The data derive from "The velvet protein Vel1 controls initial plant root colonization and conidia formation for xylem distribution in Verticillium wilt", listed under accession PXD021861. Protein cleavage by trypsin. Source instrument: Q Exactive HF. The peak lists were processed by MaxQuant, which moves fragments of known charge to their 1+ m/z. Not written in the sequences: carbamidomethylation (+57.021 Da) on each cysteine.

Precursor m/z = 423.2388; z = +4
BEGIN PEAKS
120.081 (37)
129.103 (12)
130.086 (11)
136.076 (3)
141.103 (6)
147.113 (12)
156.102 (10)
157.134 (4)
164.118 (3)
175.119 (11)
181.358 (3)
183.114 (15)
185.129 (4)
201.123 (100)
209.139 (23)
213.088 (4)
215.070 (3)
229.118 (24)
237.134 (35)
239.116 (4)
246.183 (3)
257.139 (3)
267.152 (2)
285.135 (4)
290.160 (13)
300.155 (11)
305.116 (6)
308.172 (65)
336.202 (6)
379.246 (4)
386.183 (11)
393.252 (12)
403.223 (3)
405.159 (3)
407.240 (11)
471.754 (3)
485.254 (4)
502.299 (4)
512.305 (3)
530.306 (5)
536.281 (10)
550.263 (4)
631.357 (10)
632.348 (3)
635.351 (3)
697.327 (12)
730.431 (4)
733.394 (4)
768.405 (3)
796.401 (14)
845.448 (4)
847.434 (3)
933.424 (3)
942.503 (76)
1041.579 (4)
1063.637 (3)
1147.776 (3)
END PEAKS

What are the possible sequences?
IDIAVHVPDVTHFVK
Certainty: 99%

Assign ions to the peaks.
* 201.123 = a2
* 942.503 = y8
* 308.172 = internal AVH
* 120.081 = imm F
* 237.134 = internal VH
* 229.118 = b2
* 209.139 = internal VH-28
* 697.327 = internal PDVTHF
* 129.103 = y1-18
* 393.252 = y3
* 147.113 = y1
* 300.155 = internal DIA
* 386.183 = internal THF
* 407.240 = internal AVHV
* 130.086 = y1-17
* 631.357 = y5
* 336.202 = internal VHV
* 530.306 = y4
* 485.254 = internal VTHF
* 285.135 = internal HF
* 239.116 = internal TH
* 730.431 = y6
* 550.263 = internal PDVTH
* 845.448 = y7
* 213.088 = internal PD
* 157.134 = internal IA-28
* 185.129 = internal IA
* 1041.579 = y9
* 257.139 = internal HF-28
* 471.754 = y8(2+)
* 512.305 = b5
* 246.183 = y2